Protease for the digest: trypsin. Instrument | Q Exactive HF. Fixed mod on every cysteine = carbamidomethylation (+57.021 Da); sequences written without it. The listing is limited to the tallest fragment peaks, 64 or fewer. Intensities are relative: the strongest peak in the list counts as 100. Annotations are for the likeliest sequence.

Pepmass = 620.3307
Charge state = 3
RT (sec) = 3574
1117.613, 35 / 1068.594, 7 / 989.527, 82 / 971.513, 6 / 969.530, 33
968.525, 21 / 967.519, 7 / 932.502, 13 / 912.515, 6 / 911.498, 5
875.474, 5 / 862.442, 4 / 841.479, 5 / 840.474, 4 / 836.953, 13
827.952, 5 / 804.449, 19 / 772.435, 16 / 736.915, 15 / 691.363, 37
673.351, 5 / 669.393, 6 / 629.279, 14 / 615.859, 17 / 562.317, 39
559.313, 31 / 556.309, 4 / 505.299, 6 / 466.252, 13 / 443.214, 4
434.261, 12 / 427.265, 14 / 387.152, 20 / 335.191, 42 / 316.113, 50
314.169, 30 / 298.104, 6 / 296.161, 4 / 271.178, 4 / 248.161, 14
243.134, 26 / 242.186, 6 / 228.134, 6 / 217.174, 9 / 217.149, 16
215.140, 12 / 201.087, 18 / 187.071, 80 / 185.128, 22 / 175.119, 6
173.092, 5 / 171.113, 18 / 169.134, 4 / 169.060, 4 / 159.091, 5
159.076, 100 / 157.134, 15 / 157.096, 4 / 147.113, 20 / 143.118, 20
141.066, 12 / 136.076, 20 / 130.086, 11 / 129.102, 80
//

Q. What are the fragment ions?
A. {"y1": 147.113, "y2": 248.161, "y3": 335.191, "y4": 434.261, "y5": 505.299, "y6": 562.317, "y7": 691.363, "y8": 804.449, "y9": 875.474, "y10": 932.502, "y11": 989.527, "y12": 1117.613, "y12^2": 559.313, "y13^2": 615.859, "y15^2": 736.915, "y16^2": 772.435, "y17^2": 836.953, "b2": 187.071, "b3": 316.113, "b4": 387.152, "b6": 629.279, "y1-H2O": 129.102, "y1-NH3": 130.086, "y7-H2O": 673.351, "y11-H2O": 971.513, "y17-H2O^2": 827.952, "b2-H2O": 169.060, "b3-H2O": 298.104, "a2": 159.076, "internal AV-CO": 143.118, "internal AL-CO": 157.134, "internal AV": 171.113, "internal AE-CO": 173.092, "internal AL": 185.128, "internal AE": 201.087, "internal LE-CO": 215.140, "internal GAV": 228.134, "internal IK": 242.186, "internal LE": 243.134, "internal EAL-H2O": 296.161, "internal EAL": 314.169, "internal EALE": 443.214}

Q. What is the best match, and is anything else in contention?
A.
#1 DAEALEIKGGAIEGAVSTK: 0.99

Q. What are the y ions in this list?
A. y1, y2, y3, y4, y5, y6, y7, y8, y9, y10, y11, y12, y13, y15, y16 and y17.